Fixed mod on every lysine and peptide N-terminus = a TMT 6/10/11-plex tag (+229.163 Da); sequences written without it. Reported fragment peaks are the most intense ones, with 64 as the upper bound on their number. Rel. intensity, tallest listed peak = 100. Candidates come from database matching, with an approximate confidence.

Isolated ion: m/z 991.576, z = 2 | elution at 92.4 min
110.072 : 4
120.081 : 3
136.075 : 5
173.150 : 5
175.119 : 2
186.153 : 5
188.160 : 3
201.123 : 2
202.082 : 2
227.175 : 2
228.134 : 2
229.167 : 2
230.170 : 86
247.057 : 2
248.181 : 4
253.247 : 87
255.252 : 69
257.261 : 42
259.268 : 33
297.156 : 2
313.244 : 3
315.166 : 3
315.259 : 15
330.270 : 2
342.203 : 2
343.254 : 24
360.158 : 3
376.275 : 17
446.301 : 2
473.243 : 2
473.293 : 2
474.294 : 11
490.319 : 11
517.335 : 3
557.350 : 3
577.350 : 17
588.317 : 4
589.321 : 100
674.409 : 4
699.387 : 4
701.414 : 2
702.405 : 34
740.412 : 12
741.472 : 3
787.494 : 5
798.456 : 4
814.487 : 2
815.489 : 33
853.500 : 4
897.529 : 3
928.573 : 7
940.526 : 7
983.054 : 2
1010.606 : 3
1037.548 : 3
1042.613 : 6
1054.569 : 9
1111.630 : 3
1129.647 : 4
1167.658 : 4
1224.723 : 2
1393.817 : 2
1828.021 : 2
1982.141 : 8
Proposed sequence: LMDILINSLYSNK 0.99
Calculated monoisotopic mass: 1981.1324 Da | Explained intensity: 61% | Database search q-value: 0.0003 | Protein's organism: Pisum sativum | Observed mass: 1981.137 Da
Marked peaks:
110.072 : 4 <?>
120.081 : 3 <?>
136.075 : 5 <immonium Y>
173.150 : 5 <?>
175.119 : 2 <?>
186.153 : 5 <?>
188.160 : 3 <?>
201.123 : 2 <SL internal>
202.082 : 2 <NS internal>
227.175 : 2 <IL internal>
228.134 : 2 <IN internal>
229.167 : 2 <?>
230.170 : 86 <whole tag>
247.057 : 2 <?>
248.181 : 4 <?>
253.247 : 87 <?>
255.252 : 69 <?>
257.261 : 42 <?>
259.268 : 33 <?>
297.156 : 2 <INS-18 internal>
313.244 : 3 <?>
315.166 : 3 <INS internal>
315.259 : 15 <a(1)>
330.270 : 2 <?>
342.203 : 2 <DIL internal>
343.254 : 24 <b(1)>
360.158 : 3 <MDI internal>
376.275 : 17 <y(1)>
446.301 : 2 <a(2)>
473.243 : 2 <MDIL internal>
473.293 : 2 <y(2)-17>
474.294 : 11 <b(2)>
490.319 : 11 <y(2)>
517.335 : 3 <?>
557.350 : 3 <?>
577.350 : 17 <y(3)>
588.317 : 4 <?>
589.321 : 100 <b(3)>
674.409 : 4 <a(4)>
699.387 : 4 <?>
701.414 : 2 <?>
702.405 : 34 <b(4)>
740.412 : 12 <y(4)>
741.472 : 3 <?>
787.494 : 5 <a(5)>
798.456 : 4 <?>
814.487 : 2 <?>
815.489 : 33 <b(5)>
853.500 : 4 <y(5)>
897.529 : 3 <?>
928.573 : 7 <b(6)>
940.526 : 7 <y(6)>
983.054 : 2 <prec-17^2>
1010.606 : 3 <?>
1037.548 : 3 <y(7)-17>
1042.613 : 6 <b(7)>
1054.569 : 9 <y(7)>
1111.630 : 3 <b(8)-18>
1129.647 : 4 <b(8)>
1167.658 : 4 <y(8)>
1224.723 : 2 <b(9)-18>
1393.817 : 2 <y(10)>
1828.021 : 2 <?>
1982.141 : 8 <prec>

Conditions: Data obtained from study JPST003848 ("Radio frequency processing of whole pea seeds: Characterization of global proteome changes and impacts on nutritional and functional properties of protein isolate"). Species: Lathyrus oleraceus subsp. oleraceus. Sample conditions: material: seed protein isolate. Proteins were digested with trypsin. The peptides were measured on Q Exactive.